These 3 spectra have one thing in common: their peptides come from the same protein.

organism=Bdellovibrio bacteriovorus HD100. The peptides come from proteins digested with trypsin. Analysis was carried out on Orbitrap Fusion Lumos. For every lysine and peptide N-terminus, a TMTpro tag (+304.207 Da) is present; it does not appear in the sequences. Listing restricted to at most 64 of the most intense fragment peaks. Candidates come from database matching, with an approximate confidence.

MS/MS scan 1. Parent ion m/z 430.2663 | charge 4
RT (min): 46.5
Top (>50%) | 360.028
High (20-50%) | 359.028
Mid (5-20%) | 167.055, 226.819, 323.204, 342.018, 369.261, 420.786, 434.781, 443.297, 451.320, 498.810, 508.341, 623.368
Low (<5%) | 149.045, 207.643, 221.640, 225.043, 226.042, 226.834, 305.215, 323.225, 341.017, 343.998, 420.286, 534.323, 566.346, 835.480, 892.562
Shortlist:
1. KMQVGDK (confidence 99%)
Marked peaks: intact tag 305.215 | b1++ 369.261 | b2++ 434.781 | y1 451.320 | b3++ 498.810 | y2 566.346 | y3 623.368

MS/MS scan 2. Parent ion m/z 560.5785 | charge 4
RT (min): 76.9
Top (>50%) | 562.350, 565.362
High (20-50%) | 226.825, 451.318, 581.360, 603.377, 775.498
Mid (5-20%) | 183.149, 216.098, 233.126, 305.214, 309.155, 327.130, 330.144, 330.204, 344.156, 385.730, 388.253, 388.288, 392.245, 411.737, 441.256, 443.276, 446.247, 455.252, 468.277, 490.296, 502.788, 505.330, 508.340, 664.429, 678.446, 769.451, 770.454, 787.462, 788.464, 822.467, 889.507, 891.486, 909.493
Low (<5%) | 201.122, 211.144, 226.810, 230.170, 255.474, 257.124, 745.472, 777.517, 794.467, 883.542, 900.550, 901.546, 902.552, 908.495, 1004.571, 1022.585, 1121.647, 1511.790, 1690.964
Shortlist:
1. SIGPYSLVSQQPLGGK (confidence 99%)
Marked peaks: int. PL-CO 183.149 | int. SL 201.122 | int. PL 211.144 | int. SQ 216.098 | int. QQ 257.124 | intact tag 305.214 | int. SQQ 344.156 | y5++ 388.253 | b1 392.245 | y1 451.318 | b2 505.330 | y2 508.340 | b3 562.350 | y3 565.362 | y4 678.446 | y5 775.498 | a5 794.467 | b5 822.467 | b6-H2O 891.486 | b6 909.493 | b7-H2O 1004.571 | b7 1022.585 | b8 1121.647

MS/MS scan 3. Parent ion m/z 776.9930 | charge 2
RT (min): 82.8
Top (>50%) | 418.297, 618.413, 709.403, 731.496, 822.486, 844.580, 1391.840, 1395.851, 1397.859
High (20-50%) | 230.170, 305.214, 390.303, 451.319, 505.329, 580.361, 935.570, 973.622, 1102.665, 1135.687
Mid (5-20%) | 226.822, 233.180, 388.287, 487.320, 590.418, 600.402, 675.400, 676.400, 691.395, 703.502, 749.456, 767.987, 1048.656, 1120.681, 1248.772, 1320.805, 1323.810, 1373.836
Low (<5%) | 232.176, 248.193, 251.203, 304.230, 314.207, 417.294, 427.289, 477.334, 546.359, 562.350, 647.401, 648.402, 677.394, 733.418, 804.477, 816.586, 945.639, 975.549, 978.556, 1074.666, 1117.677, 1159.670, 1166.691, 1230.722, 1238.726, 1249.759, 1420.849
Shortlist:
1. LSLIIEEK (confidence 99%)
Marked peaks: intact tag 305.214 | int. SLI 314.207 | a1 390.303 | b1 418.297 | int. SLII 427.289 | y1 451.319 | a2 477.334 | b2-H2O 487.320 | b2 505.329 | y2-H2O 562.350 | y2 580.361 | a3 590.418 | b3-H2O 600.402 | b3 618.413 | y3-H2O 691.395 | a4 703.502 | y3 709.403 | b4 731.496 | precursor-H2O++ 767.987 | y4-H2O 804.477 | a5 816.586 | y4 822.486 | b5 844.580 | y5 935.570 | b6 973.622 | y6 1048.656 | a7 1074.666 | b7 1102.665 | y7-H2O 1117.677 | y7 1135.687

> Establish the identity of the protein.
DNA-directed RNA polymerase subunit beta (rpoB, Q6MJ09).

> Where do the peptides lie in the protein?
LSLIIEEK (967-974), KMQVGDK (1100-1106), SIGPYSLVSQQPLGGK (1284-1299).

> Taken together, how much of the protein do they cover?
Together they cover 31 out of 1412 residues (2%).